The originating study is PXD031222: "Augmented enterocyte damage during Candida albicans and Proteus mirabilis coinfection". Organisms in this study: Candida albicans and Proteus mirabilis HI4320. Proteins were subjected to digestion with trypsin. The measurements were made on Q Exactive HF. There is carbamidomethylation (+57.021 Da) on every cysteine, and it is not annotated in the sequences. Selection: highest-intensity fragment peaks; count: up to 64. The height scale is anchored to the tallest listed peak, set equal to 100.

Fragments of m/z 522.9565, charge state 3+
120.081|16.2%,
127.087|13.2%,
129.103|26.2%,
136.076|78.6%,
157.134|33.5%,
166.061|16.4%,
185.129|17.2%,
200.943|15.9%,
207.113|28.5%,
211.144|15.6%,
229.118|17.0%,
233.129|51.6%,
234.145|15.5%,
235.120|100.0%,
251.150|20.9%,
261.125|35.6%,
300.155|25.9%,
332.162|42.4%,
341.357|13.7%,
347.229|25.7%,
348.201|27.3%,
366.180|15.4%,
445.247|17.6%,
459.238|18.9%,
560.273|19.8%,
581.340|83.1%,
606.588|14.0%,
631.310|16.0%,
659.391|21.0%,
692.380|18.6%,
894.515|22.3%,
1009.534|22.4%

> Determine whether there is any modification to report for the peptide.
No modifications to list.

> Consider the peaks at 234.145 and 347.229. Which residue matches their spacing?
The match is leucine or isoleucine (L/I): gap 113.084, residue mass 113.084.

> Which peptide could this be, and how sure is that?
LPYALDALEPHISK
Conf.: 0.99

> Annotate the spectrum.
234.145 y2 +SK | 347.229 y3 +I | 581.340 y5 +PH | 894.515 y8 +ALE | 1009.534 y9 +D | 211.144 b2 +LP | 445.247 b4 +YA | 129.103 y1-H2O | 692.380 y6-H2O | 300.155 int. ALD | 332.162 int. PYA | 348.201 int. PHI | 560.273 int. PYALD | 631.310 int. PYALDA | 136.076 imm Y

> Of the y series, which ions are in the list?
y2, y3, y5, y8 and y9.